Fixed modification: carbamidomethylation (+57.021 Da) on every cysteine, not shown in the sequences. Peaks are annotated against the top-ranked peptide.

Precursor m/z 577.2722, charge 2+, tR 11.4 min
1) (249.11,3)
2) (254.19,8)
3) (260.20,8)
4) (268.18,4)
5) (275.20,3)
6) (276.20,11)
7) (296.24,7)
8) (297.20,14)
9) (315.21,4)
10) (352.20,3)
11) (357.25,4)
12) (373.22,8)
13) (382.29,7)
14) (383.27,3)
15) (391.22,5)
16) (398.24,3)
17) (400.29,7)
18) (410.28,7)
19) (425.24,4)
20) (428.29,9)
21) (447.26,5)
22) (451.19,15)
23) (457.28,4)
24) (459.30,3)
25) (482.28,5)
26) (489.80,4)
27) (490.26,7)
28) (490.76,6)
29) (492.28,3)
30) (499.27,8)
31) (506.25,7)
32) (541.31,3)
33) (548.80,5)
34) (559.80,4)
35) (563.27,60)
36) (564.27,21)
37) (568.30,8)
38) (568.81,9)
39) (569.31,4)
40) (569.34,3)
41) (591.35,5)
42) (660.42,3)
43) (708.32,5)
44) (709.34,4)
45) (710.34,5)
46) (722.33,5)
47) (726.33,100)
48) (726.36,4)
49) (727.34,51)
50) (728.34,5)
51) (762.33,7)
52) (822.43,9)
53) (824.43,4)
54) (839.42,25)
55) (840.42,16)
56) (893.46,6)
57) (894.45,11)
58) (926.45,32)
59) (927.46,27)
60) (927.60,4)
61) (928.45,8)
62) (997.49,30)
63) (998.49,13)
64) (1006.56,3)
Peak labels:
276.20 → y2
297.20 → b4-H2O
315.21 → b4
373.22 → y3-H2O
391.22 → y3
400.29 → a5
410.28 → b5-H2O
428.29 → b5
499.27 → y9^2
506.25 → y4
548.80 → y10^2
563.27 → y5
564.27 → y5 M+1
568.30 → p-H2O^2
591.35 → b6
708.32 → y6-H2O
726.33 → y6
822.43 → y7-NH3
839.42 → y7
840.42 → y7 M+1
926.45 → y8
997.49 → y9
998.49 → y9 M+1
Assignment: GVASLYGDDEK
P(correct): 99%
Chemical formula: C49H76N12O20 | Theoretical neutral mass: 1152.5299 Da | Bonds covered: 9 of 10 | Protein match: Vacuolar transporter chaperone complex subunit 2 (VTC2, P43585) | Position in protein: 526-536 | Protein's organism: Saccharomyces cerevisiae | Cleavage: one end was not made by the enzyme | Order not fixed by the main ion series: E10-K11

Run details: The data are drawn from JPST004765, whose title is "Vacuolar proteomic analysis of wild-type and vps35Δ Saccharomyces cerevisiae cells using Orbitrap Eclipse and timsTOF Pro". organism=Saccharomyces cerevisiae. Conditions of this sample: strain: BY4741; material: isolated vacuoles; genotype: wild type; time: stationary phase. Digest: trypsin. The fragment scans are low resolution (about ±0.5 m/z).